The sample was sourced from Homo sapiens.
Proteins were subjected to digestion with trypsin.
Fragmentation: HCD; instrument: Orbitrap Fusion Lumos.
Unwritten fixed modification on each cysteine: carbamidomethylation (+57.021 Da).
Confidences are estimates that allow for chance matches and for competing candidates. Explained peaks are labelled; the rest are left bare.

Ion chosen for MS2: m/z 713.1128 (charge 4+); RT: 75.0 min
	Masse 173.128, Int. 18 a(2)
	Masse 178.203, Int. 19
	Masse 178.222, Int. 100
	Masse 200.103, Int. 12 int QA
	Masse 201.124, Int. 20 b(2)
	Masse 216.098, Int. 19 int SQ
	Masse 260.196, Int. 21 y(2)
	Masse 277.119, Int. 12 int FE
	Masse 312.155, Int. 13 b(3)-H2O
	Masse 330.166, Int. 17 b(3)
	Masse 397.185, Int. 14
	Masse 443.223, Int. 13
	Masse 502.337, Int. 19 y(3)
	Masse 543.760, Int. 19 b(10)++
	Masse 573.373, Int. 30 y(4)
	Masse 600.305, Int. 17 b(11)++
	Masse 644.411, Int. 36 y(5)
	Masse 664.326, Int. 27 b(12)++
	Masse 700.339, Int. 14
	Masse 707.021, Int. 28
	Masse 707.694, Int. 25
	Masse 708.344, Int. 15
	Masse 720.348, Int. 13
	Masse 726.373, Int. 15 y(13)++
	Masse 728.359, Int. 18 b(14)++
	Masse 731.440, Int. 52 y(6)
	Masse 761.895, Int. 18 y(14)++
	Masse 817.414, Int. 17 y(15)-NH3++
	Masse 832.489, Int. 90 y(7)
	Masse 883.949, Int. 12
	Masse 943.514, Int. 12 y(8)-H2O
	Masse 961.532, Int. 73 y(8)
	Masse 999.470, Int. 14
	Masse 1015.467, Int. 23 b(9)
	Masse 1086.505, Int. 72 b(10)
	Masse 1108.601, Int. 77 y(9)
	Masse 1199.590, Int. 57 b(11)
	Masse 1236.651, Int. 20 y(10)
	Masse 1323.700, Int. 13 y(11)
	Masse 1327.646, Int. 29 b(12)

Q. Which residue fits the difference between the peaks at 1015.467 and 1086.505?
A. With a residue mass of 71.037, alanine (A) matches the gap of 71.038.

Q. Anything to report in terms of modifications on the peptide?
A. Yes, record a diglycine remnant of ubiquitin on K24.

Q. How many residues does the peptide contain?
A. 26 residues.

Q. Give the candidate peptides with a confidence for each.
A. LSELDDRADALQAGASQFETSAAK[GG]LK
Probability: 99%
Lower-ranked matches: none close

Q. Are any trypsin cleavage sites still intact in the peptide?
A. No cut occurred after R7, so the count is 1.

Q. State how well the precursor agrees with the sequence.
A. Referenced to the computed m/z of 713.1123, the error is +0.6 ppm.

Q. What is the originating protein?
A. Vesicle-associated membrane protein 2 (VAMP2, P63027), residues 60 to 85; the same sequence is also encoded elsewhere (other genes: 1).

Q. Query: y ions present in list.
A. y2, y3, y4, y5, y6, y7, y8, y9, y10, y11, y13 and y14.